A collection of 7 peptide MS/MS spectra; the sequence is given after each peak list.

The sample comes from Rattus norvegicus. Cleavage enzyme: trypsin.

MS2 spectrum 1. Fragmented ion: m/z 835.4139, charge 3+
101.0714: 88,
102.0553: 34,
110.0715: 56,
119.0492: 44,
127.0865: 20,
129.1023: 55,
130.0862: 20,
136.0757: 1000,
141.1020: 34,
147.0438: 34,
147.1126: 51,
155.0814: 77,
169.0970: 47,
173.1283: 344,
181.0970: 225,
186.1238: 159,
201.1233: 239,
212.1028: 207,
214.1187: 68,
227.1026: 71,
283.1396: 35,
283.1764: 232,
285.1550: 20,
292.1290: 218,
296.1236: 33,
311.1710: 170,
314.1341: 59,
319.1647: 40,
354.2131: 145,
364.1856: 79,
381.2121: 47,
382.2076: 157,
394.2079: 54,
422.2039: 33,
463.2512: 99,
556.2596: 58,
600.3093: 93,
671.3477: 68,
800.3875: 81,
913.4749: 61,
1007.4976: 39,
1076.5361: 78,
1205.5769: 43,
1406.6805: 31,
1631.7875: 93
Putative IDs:
#1 SLYQPGGVAPESLEYIEAHGTGTK (prob. 0.90)
Calculated mass: 2503.2231 Da
Backbone bonds with an ion: 11 of 23
Neutral mass: 2503.220 Da
Matched peaks: 101.07 is immonium Q; 102.06 is immonium E; 110.07 is immonium H; 127.09 is internal-PG-CO; 129.10 is y1-H2O; 130.09 is y1-NH3; 136.08 is immonium Y; 141.10 is internal-AP-CO; 147.11 is y1; 155.08 is internal-PG; 169.10 is internal-AP; 173.13 is a2; 201.12 is b2; 212.10 is internal-PGG; 214.12 is internal-GGV; 227.10 is internal-PE; 283.14 is internal-QPG; 285.16 is internal-GGVA; 292.13 is internal-YQ; 296.12 is internal-PES-H2O; 311.17 is internal-PGGV; 314.13 is internal-PES; 364.19 is b3; 382.21 is internal-PGGVA; 463.25 is y5; 556.26 is internal-PESLE; 600.31 is y6; 671.35 is y7; 800.39 is y8; 913.47 is y9; 1076.54 is y10; 1205.58 is y11; 1631.79 is y15

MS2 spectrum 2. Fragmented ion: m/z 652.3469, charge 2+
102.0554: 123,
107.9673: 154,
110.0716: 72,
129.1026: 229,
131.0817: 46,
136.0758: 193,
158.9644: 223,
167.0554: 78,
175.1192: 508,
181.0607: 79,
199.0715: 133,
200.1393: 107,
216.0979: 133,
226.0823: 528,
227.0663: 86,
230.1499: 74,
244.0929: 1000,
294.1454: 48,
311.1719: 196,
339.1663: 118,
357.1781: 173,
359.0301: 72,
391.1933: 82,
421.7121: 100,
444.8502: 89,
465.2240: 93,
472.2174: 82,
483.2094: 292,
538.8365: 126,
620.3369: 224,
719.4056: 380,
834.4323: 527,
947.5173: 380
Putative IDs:
#1 ENIIDVTKTDR (prob. 0.99)
Calculated mass: 1302.6779 Da
Backbone bonds with an ion: 7 of 10
Neutral mass: 1302.679 Da
Matched peaks: 102.06 is a1; 175.12 is y1; 216.10 is a2; 226.08 is b2-H2O; 227.07 is b2-NH3; 230.15 is internal-TK; 244.09 is b2; 339.17 is b3-H2O; 357.18 is b3; 391.19 is y3; 620.34 is y5; 719.41 is y6; 834.43 is y7; 947.52 is y8

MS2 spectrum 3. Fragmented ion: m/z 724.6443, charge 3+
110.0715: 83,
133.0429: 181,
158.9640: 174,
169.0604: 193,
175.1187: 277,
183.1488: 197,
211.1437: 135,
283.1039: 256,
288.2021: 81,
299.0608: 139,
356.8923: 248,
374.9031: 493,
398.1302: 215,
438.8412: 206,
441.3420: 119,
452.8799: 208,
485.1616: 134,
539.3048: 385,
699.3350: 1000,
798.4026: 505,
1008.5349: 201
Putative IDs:
#1 EGNDSC[Carbamidomethyl]QGDSGGPLVC[Carbamidomethyl]GGHLR (prob. 0.90)
Calculated mass: 2170.9120 Da
Backbone bonds with an ion: 6 of 20
Neutral mass: 2170.911 Da
Matched peaks: 110.07 is immonium H; 133.04 is immonium C(cam); 169.06 is b2-H2O; 175.12 is y1; 183.15 is internal-PL-CO; 211.14 is internal-PL; 283.10 is b3-H2O; 288.20 is y2; 398.13 is b4-H2O; 485.16 is b5-H2O; 539.30 is y5; 699.34 is y6; 798.40 is y7; 1008.53 is y9

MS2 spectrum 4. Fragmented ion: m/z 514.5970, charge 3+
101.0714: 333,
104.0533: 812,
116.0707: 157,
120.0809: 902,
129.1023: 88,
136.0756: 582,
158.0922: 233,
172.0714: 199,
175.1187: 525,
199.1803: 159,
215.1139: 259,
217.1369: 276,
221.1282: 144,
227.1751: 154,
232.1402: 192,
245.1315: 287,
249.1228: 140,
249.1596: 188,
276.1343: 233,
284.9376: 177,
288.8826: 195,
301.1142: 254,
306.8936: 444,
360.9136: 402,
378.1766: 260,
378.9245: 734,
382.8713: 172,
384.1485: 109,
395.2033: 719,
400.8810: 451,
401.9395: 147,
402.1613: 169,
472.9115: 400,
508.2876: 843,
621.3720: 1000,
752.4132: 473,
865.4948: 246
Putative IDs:
#1 NGETFQLMLLYGR (prob. 0.99)
Calculated mass: 1540.7708 Da
Backbone bonds with an ion: 10 of 12
Neutral mass: 1540.769 Da
Matched peaks: 101.07 is immonium Q; 104.05 is immonium M; 120.08 is immonium F; 136.08 is immonium Y; 158.09 is y1-NH3; 172.07 is b2; 175.12 is y1; 199.18 is internal-LL-CO; 215.11 is y2-NH3; 217.14 is internal-LM-CO; 221.13 is internal-TF-CO; 227.18 is internal-LL; 232.14 is y2; 245.13 is internal-LM; 249.12 is internal-TF; 276.13 is internal-FQ; 301.11 is b3; 378.18 is y3-NH3; 384.15 is b4-H2O; 395.20 is y3; 402.16 is b4; 508.29 is y4; 621.37 is y5; 752.41 is y6; 865.49 is y7

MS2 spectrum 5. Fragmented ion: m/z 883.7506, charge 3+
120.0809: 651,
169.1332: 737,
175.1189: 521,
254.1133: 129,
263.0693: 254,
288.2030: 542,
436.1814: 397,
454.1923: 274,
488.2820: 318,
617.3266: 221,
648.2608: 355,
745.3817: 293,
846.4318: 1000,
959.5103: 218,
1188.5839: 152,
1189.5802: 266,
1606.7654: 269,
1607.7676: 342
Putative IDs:
#1 ESGPTLDM[Oxidation]PVPSSFNDITQEAELR (prob. 0.90)
Calculated mass: 2648.2276 Da
Backbone bonds with an ion: 9 of 23
Neutral mass: 2648.230 Da
Matched peaks: 120.08 is immonium F; 175.12 is y1; 263.07 is internal-DM[Oxidation]; 288.20 is y2; 436.18 is internal-SSFN; 454.19 is b5-H2O; 488.28 is y4; 617.33 is y5; 648.26 is internal-PSSFND; 745.38 is y6; 846.43 is y7; 959.51 is y8; 1188.58 is y10; 1606.77 is y14; 1607.77 is y14 M+1

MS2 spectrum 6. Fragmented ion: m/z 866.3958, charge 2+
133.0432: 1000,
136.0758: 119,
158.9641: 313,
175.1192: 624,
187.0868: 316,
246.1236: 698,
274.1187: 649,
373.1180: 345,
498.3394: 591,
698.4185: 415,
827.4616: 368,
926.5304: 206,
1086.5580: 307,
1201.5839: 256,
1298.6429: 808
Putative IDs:
#1 SWC[Carbamidomethyl]PDC[Carbamidomethyl]VEAEPIIR (prob. 0.99)
Calculated mass: 1730.7756 Da
Backbone bonds with an ion: 9 of 13
Neutral mass: 1730.777 Da
Matched peaks: 133.04 is immonium C(cam); 175.12 is y1; 246.12 is a2; 274.12 is b2; 373.12 is internal-C[Carbamidomethyl]PD; 498.34 is y4; 698.42 is y6; 827.46 is y7; 926.53 is y8; 1086.56 is y9; 1201.58 is y10; 1298.64 is y11

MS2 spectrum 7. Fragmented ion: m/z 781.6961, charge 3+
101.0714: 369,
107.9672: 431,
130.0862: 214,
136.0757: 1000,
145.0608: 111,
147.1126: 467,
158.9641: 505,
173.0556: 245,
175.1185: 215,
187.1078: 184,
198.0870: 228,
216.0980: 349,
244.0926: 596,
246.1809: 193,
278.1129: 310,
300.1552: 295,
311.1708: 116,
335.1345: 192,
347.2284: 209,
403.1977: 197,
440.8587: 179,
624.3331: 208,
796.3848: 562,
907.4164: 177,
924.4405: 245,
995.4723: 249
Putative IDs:
#1 GDALDVYNGLDSQAQGDYNTVK (prob. 0.90)
Calculated mass: 2342.0662 Da
Backbone bonds with an ion: 9 of 21
Neutral mass: 2342.066 Da
Matched peaks: 101.07 is immonium Q; 130.09 is y1-NH3; 136.08 is immonium Y; 145.06 is a2; 147.11 is y1; 173.06 is b2; 216.10 is a3; 244.09 is b3; 246.18 is y2; 278.11 is internal-YN; 300.16 is internal-DAL; 335.13 is internal-YNG; 347.23 is y3; 624.33 is y5; 796.38 is y7; 907.42 is y8-NH3; 924.44 is y8; 995.47 is y9